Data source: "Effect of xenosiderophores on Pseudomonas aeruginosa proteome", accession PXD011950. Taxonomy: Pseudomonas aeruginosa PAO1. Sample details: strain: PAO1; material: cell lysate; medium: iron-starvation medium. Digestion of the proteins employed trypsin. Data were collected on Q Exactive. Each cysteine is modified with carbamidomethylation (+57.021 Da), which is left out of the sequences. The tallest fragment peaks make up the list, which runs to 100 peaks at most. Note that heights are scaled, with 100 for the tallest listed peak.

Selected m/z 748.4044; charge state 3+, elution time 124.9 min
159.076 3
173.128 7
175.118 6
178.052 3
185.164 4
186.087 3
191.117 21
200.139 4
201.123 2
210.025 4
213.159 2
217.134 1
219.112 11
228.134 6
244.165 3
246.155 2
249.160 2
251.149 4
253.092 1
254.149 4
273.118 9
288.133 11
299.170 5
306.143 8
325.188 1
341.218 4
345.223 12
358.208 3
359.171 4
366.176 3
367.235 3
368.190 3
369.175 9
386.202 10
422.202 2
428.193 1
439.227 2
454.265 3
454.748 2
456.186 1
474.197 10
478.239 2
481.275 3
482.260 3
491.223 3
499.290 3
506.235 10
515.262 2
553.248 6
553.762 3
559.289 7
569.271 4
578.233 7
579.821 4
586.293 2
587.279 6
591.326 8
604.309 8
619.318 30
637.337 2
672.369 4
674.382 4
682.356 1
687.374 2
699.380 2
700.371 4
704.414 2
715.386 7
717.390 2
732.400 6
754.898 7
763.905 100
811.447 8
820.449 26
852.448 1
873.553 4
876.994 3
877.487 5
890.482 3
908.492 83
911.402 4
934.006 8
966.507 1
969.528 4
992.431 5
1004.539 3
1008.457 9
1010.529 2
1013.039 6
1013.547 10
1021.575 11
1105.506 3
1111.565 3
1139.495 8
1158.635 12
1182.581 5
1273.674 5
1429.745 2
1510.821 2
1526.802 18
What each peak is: 175.118 -> y1 | 246.155 -> y2 | 345.223 -> y3 | 674.382 -> y6 | 811.447 -> y7 | 908.492 -> y8 | 454.748 -> y8^2+ | 1021.575 -> y9 | 1158.635 -> y10 | 579.821 -> y10^2+ | 1273.674 -> y11 | 637.337 -> y11^2+ | 1429.745 -> y13 | 715.386 -> y13^2+ | 1526.802 -> y14 | 763.905 -> y14^2+ | 820.449 -> y15^2+ | 876.994 -> y16^2+ | 934.006 -> y17^2+ | 969.528 -> y18^2+ | 1013.039 -> y19^2+ | 219.112 -> b2 | 306.143 -> b3 | 491.223 -> b5 | 604.309 -> b6 | 717.390 -> b7 | 890.482 -> y8-H2O | 1004.539 -> y9-NH3 | 754.898 -> y14-H2O^2+ | 288.133 -> b3-H2O | 359.171 -> b4-H2O | 474.197 -> b5-NH3 | 586.293 -> b6-H2O | 587.279 -> b6-NH3 | 699.380 -> b7-H2O | 700.371 -> b7-NH3 | 191.117 -> a2 | 159.076 -> int. SA | 186.087 -> int. AN | 200.139 -> int. NL-CO | 228.134 -> int. NL | 251.149 -> int. HL | 253.092 -> int. DH | 254.149 -> int. PGV | 273.118 -> int. SAN | 299.170 -> int. ANL | 341.218 -> int. NLL | 366.176 -> int. DHL | 367.235 -> int. LPGV | 369.175 -> int. PGVD | 386.202 -> int. SANL | 506.235 -> int. PGVDH | 619.318 -> int. PGVDHL | 1013.547 -> y19^2+ M+1
Call: AFSANLLPGVDHLPHTLDVAR - 99%
Modified residues: none
Calculated monoisotopic mass: 2242.1859 Da
Precursor error: +2.5 ppm
Matched intensity: 78%
Bonds covered: 16 of 20
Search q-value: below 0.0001
Precursor neutral mass: 2242.191 Da
Residues whose order the peaks leave open: A1-F2, G9-V10, T16-D18